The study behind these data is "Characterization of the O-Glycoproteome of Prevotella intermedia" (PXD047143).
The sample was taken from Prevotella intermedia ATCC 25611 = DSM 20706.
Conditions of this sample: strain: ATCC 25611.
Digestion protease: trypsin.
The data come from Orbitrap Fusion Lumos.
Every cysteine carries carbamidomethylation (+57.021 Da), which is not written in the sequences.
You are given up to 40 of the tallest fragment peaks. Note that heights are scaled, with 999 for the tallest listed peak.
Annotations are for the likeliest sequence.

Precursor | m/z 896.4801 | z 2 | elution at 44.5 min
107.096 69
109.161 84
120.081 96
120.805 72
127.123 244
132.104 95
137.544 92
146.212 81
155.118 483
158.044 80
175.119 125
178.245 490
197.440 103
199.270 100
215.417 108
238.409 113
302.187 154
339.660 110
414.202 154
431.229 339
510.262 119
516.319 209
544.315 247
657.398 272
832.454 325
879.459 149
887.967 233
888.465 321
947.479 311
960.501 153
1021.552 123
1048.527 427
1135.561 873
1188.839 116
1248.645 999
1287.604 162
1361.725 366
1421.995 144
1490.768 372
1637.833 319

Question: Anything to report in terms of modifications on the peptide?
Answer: Yes, the peptide bears an acetaldehyde adduct on the N-terminus.

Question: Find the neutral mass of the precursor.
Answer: 1790.946 Da, i.e. (m/z − 1.00728) × 2.

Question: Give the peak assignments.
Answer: 175.119 y1, 832.454 y8, 947.479 y9, 1048.527 y10, 1135.561 y11, 1248.645 y12, 1361.725 y13, 1490.768 y14, 1637.833 y15, 155.118 b1, 302.187 b2, 431.229 b3, 544.315 b4, 657.398 b5, 960.501 b8, 414.202 b3-NH3, 127.123 a1, 516.319 a4, 887.967 p-NH3^2+, 120.081 imm(F), 888.465 p-NH3^2+ isotope

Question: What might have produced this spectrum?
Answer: {"(+26.02)-KFEILSTDVASTGIER": "85%", "something unlisted": "15%"}

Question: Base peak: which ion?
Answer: m/z 1248.645 is y12: the last 12 residues (LSTDVASTGIER), charge 1+.

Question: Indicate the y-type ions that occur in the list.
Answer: y1, y8, y9, y10, y11, y12, y13, y14 and y15.

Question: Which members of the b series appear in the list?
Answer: b1, b2, b3, b4, b5 and b8.